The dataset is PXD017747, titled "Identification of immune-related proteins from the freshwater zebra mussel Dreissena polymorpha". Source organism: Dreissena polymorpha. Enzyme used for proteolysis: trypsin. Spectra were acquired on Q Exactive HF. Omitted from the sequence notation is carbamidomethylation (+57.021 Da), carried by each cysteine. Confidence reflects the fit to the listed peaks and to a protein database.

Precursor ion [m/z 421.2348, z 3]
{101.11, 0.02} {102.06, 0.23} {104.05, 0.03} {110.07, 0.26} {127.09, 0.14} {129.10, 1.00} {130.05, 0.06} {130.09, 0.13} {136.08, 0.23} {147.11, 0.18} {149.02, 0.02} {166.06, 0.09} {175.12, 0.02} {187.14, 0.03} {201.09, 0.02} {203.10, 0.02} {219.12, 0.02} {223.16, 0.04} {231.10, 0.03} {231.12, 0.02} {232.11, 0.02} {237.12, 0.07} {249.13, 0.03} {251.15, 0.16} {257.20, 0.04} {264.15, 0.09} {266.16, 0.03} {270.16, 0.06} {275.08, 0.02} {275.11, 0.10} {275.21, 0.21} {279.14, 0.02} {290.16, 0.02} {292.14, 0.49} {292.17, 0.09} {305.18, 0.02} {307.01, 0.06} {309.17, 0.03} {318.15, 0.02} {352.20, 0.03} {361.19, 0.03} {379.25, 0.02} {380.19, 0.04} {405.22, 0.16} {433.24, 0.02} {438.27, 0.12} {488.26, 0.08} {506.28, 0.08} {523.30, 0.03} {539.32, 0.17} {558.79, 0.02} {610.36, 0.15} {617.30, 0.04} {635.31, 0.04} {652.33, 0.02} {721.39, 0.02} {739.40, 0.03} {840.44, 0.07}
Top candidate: K[+43.0058]HLTEATYKK (60%) / [+43.0058]-KHLTEATYKK (25%)
These differ only in where the modification sits.
From protein: Arginine kinase (DPMN_045310, A0A9D4I1A3)
Protein positions: 76-85
Neutral mass: 1260.683 Da
Peaks accounted for under the best match:
101.11	imm(K)
102.06	imm(E)
110.07	imm(H)
129.10	y1-H2O
130.09	y1-NH3
136.08	imm(Y)
147.11	y1
201.09	int. EA
203.10	int. TE-CO
223.16	int. HL-CO
231.10	int. TE
251.15	int. HL
257.20	y2-H2O
270.16	y4^2
275.21	y2
292.14	b2-NH3
292.17	int. YK
309.17	b2
352.20	int. HLT
361.19	y6-H2O^2
405.22	b3-NH3
438.27	y3
506.28	b4-NH3
523.30	b4
539.32	y4
610.36	y5
635.31	b5-NH3
652.33	b5
721.39	y6-H2O
739.40	y6
840.44	y7